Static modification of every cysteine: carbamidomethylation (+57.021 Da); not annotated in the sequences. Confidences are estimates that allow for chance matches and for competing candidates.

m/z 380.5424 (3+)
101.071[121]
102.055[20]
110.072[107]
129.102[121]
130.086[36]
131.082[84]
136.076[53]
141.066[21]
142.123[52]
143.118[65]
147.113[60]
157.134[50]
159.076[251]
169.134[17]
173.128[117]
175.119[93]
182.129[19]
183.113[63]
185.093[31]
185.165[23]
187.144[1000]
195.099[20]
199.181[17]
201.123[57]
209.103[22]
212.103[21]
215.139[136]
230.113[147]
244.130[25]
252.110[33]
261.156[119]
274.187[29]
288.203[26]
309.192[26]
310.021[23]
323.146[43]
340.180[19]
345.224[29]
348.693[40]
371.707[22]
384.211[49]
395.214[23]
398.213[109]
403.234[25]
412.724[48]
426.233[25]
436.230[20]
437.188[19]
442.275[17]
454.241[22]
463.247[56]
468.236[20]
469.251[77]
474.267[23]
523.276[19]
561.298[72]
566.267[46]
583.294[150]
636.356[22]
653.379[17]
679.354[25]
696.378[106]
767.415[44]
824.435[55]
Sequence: TLTGALNAHNK (near certain)
Molecular formula: C48H82N16O16; Explained intensity: 72%; Species: Mus musculus; Measured neutral mass: 1138.605 Da
Fragment assignments: 187.14 [a2]; 159.08 [internal TG]; 583.29 [y5]; 230.11 [internal TGA]; 215.14 [b2]; 129.10 [y1-H2O]; 261.16 [y2]; 398.21 [y3]; 110.07 [Imm-H]; 696.38 [y6]; 131.08 [y2²⁺]; 469.25 [y4]; 147.11 [y1]; 463.25 [y9²⁺]; 824.44 [y8]; 384.21 [y7²⁺]; 412.72 [y8²⁺]; 566.27 [y5-NH3]; 767.42 [y7]; 323.15 [internal NAH]; 348.69 [y6²⁺]; 130.09 [y1-NH3]; 252.11 [internal HN]; 426.23 [b5-H2O]; 244.13 [y2-NH3]; 679.35 [y6-NH3]; 209.10 [internal AH]; 454.24 [y9-H2O²⁺]; 141.07 [internal TG-H2O]; 212.10 [internal TGA-H2O]; 436.23 [internal LNAH]; 437.19 [internal NAHN]; 340.18 [y6-NH3²⁺]

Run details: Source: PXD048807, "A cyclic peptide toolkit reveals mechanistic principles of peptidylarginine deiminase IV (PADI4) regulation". Material from Mus musculus was analysed. Conditions of this sample: strain: E14 mouse embryonic stem cells; material: cell lysate; genotype: stable expression of human PADI4; extract: cyclic peptide pull-down. Digested with trypsin. MS/MS on Q Exactive, fragmentation by HCD.